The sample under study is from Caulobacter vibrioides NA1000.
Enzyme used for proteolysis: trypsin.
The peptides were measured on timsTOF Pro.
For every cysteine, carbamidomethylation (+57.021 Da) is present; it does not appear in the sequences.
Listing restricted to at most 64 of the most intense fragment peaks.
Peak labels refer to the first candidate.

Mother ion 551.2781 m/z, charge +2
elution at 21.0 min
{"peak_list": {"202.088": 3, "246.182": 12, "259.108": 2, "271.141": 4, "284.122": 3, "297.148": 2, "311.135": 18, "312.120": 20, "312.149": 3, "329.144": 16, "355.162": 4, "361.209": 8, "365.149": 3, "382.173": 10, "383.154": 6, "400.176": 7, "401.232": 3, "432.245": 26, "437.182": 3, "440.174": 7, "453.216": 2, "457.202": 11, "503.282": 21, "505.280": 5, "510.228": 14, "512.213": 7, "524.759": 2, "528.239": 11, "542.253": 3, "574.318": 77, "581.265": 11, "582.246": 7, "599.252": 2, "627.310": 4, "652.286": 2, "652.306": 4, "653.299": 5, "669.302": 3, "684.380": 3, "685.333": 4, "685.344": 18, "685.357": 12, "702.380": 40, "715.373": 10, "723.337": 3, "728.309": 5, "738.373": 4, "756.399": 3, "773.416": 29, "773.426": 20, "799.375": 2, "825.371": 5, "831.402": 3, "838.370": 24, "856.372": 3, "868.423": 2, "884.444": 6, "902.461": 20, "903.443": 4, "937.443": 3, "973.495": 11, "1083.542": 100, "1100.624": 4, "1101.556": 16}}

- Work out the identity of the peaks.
  246.18 y2 +VK; 361.21 y3 +D; 432.25 y4 +A; 503.28 y5 +A; 574.32 y6 +A; 702.38 y7 +Q; 773.42 y8 +A; 902.46 y9 +E; 973.50 y10 +A; 329.14 b3 +QAE; 400.18 b4 +A; 528.24 b5 +Q; 856.37 b9; 685.36 y7-NH3; 756.40 y8-NH3; 884.44 y9-H2O; 311.14 b3-H2O; 312.12 b3-NH3; 382.17 b4-H2O; 383.15 b4-NH3; 510.23 b5-H2O; 581.27 b6-H2O; 582.25 b6-NH3; 652.31 b7-H2O; 653.30 b7-NH3; 723.34 b8-H2O; 838.37 b9-H2O; 937.44 b10-H2O; 1101.56 prec; 271.14 internal AQA

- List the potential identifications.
  - QAEAQAAADVK (99%)

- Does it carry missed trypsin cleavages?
  It has none.